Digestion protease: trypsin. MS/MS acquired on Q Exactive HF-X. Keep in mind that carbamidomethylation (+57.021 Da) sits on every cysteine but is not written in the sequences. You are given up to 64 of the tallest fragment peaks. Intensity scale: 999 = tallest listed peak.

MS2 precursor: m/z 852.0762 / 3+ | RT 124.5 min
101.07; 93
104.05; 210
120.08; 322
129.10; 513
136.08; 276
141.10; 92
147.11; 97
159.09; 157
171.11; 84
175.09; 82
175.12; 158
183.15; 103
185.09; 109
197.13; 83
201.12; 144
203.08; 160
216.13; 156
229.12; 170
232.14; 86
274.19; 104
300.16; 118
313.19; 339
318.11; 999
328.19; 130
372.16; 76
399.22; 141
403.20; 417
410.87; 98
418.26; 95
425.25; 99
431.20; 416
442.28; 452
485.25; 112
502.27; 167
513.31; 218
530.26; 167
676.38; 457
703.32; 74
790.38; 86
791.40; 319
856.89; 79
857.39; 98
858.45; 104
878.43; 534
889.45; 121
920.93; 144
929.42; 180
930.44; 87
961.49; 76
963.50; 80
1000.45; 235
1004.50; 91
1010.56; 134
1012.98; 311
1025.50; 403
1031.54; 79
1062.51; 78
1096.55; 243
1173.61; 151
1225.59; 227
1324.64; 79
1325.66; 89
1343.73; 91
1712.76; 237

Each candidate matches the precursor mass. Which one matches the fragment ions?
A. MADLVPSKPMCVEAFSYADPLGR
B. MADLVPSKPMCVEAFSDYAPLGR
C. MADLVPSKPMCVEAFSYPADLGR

Best fit: B
Compare the matched b and y ions: 18 for A, 20 for B and 17 for C.

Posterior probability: 99%
Fragment matches: imm M 104.05; imm F 120.08; imm Y 136.08; internal-LG 171.11; a2 175.09; y1 175.12; internal-PS 185.09; internal-VP 197.13; internal-DL-CO 201.12; b2 203.08; internal-SK 216.13; internal-DL 229.12; y2 232.14; internal-ADL 300.16; internal-PSK 313.19; b3 318.11; internal-DLV 328.19; internal-ADLV 399.22; a4 403.20; y4-NH3 425.25; b4 431.20; y4 442.28; a5 502.27; y5 513.31; b5 530.26; y6 676.38; y7 791.40; y15++ 856.89; y15++ M+1 857.39; y8 878.43; y16++ 920.93; y18++ 1012.98; y9 1025.50; y19++ 1062.51; y10 1096.55; y11 1225.59; y12 1324.64; y15 1712.76